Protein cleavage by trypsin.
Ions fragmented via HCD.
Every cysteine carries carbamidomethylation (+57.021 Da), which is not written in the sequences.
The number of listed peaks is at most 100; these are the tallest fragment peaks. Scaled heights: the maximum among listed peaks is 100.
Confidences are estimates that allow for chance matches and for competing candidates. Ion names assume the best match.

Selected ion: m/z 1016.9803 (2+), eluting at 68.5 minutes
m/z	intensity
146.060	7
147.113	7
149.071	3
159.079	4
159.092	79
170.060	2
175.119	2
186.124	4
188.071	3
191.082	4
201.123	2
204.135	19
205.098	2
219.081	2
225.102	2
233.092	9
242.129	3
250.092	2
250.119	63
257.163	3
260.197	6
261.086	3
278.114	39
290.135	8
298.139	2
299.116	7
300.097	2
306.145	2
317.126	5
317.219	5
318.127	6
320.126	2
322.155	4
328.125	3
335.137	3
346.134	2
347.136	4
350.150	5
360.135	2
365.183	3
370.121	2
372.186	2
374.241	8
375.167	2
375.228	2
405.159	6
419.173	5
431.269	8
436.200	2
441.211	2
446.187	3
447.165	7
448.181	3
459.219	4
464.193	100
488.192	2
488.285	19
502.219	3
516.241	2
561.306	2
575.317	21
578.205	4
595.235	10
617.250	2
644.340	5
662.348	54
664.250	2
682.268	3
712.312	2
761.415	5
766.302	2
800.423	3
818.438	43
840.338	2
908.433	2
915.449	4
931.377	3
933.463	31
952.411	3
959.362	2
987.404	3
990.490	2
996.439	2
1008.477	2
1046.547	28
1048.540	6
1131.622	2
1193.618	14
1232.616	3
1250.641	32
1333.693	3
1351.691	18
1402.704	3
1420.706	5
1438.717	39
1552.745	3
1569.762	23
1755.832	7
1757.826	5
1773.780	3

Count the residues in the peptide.
Peptide length = 20 residues.

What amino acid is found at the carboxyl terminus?
Residue: lysine (K).

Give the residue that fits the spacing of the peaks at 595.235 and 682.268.
The gap amounts to 87.033; the matching residue is serine (S) at residue mass 87.032.

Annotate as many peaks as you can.
464.193 b3, 159.092 immonium W, 250.119 a2, 662.348 y8, 818.438 y10, 1438.717 y16, 278.114 b2, 1250.641 y14, 933.463 y11, 1046.547 y12, 1569.762 y17, 575.317 y7, 488.285 y6, 204.135 y2, 1351.691 y15, 1193.618 y13, 595.235 b4, 290.135 WM-CO internal, 374.241 y4, 447.165 b3-NH3, 1755.832 y18, 147.113 y1, 405.159 WMS internal, 318.127 WM internal, 761.415 y9, 317.219 y3, 350.150 YW internal, 1420.706 y16-H2O, 644.340 y8-H2O, 322.155 YW-CO internal, 915.449 y11-H2O, 159.079 TG internal, 186.124 y2-H2O, 578.205 b4-NH3, 987.404 b8, 1552.745 y17-NH3, 446.187 b3-H2O, 800.423 y10-H2O, 261.086 b2-NH3, 682.268 b5, 664.250 b5-H2O, 306.145 TGF internal, 840.338 b7, 219.081 MS internal, 205.098 GF internal, 436.200 a3, 320.126 MST internal

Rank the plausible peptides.
NYWMSTGFLDGVSSGGGIGK - 0.99

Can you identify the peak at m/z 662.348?
m/z 662.348 represents y8, namely the last 8 residues (SSGGGIGK), charge 1+.